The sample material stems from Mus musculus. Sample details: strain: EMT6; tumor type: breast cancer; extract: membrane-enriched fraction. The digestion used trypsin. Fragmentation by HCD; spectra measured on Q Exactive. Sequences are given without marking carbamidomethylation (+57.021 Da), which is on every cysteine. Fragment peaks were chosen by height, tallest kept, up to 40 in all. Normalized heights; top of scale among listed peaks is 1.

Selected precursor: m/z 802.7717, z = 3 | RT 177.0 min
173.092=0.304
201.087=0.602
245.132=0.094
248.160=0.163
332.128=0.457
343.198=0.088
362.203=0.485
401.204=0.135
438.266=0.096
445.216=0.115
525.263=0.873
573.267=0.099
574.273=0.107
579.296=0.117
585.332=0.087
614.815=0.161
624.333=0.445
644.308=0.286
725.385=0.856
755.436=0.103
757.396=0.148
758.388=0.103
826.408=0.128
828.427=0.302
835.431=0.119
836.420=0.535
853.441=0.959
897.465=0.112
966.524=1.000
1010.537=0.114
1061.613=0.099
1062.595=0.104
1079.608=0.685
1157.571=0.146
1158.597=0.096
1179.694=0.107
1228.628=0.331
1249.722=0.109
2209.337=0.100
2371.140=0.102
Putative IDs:
1. AEMLQALASLEAVLLQTVYNTK: confident, 99%
PTMs: none; Bonds covered: 17 of 21; Protein: Basement membrane-specific heparan sulfate proteoglycan core protein (Hspg2, Q05793); Species: Mus musculus
Peak annotations: y8 = 966.524 | y7 = 853.441 | y4 = 525.263 | y6 = 725.385 | y9 = 1079.608 | b2 = 201.087 | y7-NH3 = 836.420 | y3 = 362.203 | b3 = 332.128 | y5 = 624.333 | b12 = 1228.628 | a2 = 173.092 | b8 = 828.427 | b6 = 644.308 | y2 = 248.160 | b7 = 757.396 | b11 = 1157.571 | int ASLE = 401.204 | y7-H2O = 835.431 | b4 = 445.216 | b10-H2O = 1010.537 | y11 = 1249.722 | y9-NH3 = 1062.595 | y9-H2O = 1061.613 | b5 = 573.267 | int ML = 245.132 | int LQT = 343.198